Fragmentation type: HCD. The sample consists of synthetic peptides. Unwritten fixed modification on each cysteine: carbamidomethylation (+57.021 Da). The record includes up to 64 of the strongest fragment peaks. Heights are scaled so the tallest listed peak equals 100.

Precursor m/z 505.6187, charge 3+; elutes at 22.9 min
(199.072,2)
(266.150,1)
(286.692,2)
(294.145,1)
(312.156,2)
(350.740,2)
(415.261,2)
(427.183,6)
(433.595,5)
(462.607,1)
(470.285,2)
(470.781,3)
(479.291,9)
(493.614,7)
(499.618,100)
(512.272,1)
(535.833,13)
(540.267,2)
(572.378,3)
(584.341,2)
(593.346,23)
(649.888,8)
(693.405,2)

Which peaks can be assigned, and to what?
199.072 b2-H2O | 286.692 y5 2+ | 312.156 b3-H2O | 350.740 y6 2+ | 415.261 y7 2+ | 427.183 b4-H2O | 433.595 y11 3+ | 462.607 y12 3+ | 470.285 y8-H2O 2+ | 470.781 y8-NH3 2+ | 479.291 y8 2+ | 499.618 parent-H2O 3+ | 535.833 y9 2+ | 540.267 b5-H2O | 572.378 y5 | 584.341 y10-H2O 2+ | 593.346 y10 2+ | 649.888 y11 2+ | 693.405 y12 2+

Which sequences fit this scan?
ESLDLQEKPSIKK
Confidence: secure, 99%